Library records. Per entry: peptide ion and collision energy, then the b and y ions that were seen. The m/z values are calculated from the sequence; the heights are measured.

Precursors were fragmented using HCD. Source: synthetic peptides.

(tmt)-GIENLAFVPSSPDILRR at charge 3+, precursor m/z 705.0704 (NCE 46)
175.12;0.240 = y1+|279.20;0.070 = y4++|287.19;0.080 = b1+|385.24;0.020 = y6++|400.28;0.140 = b2+
428.75;0.010 = y7++|444.30;0.010 = y3+|520.80;0.040 = y9++|529.32;0.270 = b3+|557.39;0.040 = y4+
643.36;1.000 = b4+|756.45;0.410 = b5+|827.48;0.340 = b6+|943.53;0.010 = y8+|974.55;0.050 = b7+
1040.58;0.030 = y9+

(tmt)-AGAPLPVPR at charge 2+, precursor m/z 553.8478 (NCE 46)
175.12;0.250 = y1+|272.17;0.320 = y2+|301.21;0.150 = b1+|358.23;0.270 = b2+|371.24;0.010 = y3+
429.27;1.000 = b3+|468.29;0.180 = y4+|526.32;0.210 = b4+|581.38;0.020 = y5+|639.40;0.740 = b5+
678.43;0.120 = y6+|736.46;0.020 = b6+|749.47;0.020 = y7+|806.49;0.080 = y8+|835.52;0.030 = b7+

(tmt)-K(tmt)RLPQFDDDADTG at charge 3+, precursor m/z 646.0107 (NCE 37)
177.09;0.500 = y2+|292.11;0.020 = y3+|294.22;0.020 = b1++|372.27;0.140 = b2++|428.81;0.050 = b3++
477.34;0.050 = b4++|541.37;0.150 = b5++|587.43;0.030 = b1+|614.90;0.060 = b6++|672.41;0.330 = b7++
729.93;0.320 = b8++|743.53;0.020 = b2+|787.44;1.000 = b9++|822.96;0.130 = b10++|856.61;0.010 = b3+
880.47;0.370 = b11++

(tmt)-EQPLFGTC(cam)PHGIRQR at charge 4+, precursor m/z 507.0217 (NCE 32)
175.12;0.030 = y1+|230.14;0.030 = y3++|359.21;0.040 = b1+|432.25;0.100 = y7++|443.56;0.010 = y11+++
459.28;0.030 = y3+|487.27;0.860 = b2+|512.27;0.050 = y8++|562.79;0.070 = y9++|584.32;0.020 = b3+
591.30;0.450 = y10++|664.84;1.000 = y11++|697.41;0.140 = b4+|721.38;0.050 = y12++|769.90;0.010 = y13++
863.50;0.010 = y7+

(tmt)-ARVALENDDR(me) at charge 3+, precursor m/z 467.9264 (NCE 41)
189.13;1.000 = y1+|229.16;0.250 = b2++|278.69;0.020 = b3++|301.21;0.080 = b1+|304.16;0.950 = y2+
314.21;0.070 = b4++|370.75;0.060 = b5++|419.19;0.070 = y3+|435.27;0.130 = b6++|457.31;0.030 = b2+
492.30;0.120 = b7++|533.23;0.190 = y4+|549.81;0.160 = b8++|556.38;0.020 = b3+|607.32;0.060 = b9++
662.27;0.170 = y5+|775.36;0.100 = y6+|846.40;0.090 = y7+|945.46;0.060 = y8+

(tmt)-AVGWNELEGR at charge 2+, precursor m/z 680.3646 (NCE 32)
175.12;0.290 = y1+|232.14;1.000 = y2+|301.21;0.690 = b1+|361.18;0.070 = y3+|400.28;0.410 = b2+
457.30;0.230 = b3+|474.27;0.400 = y4+|603.31;0.080 = y5+|643.38;0.280 = b4+|717.35;0.130 = y6+
757.42;0.360 = b5+|886.46;0.810 = b6+|903.43;0.140 = y7+|960.45;0.650 = y8+|999.55;0.340 = b7+
1059.52;0.610 = y9+|1128.59;0.560 = b8+|1185.61;0.240 = b9+

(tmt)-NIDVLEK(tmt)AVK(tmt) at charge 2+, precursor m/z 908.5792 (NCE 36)
344.21;0.470 = b1+|376.28;0.980 = y1+|457.30;0.230 = b2+|475.34;0.260 = y2+|516.84;0.080 = y5++
546.38;0.280 = y3+|572.32;1.000 = b3+|622.92;0.530 = y7++|635.89;0.130 = b7++|671.39;0.520 = b4+
680.43;0.100 = y8++|720.94;0.210 = b9++|736.98;0.080 = y9++|784.48;0.260 = b5+|903.64;0.240 = y4+
913.52;0.270 = b6+|1032.68;0.270 = y5+|1145.77;0.280 = y6+|1244.83;0.470 = y7+|1270.78;0.220 = b7+
1341.81;0.300 = b8+|1359.86;0.280 = y8+|1440.88;0.180 = b9+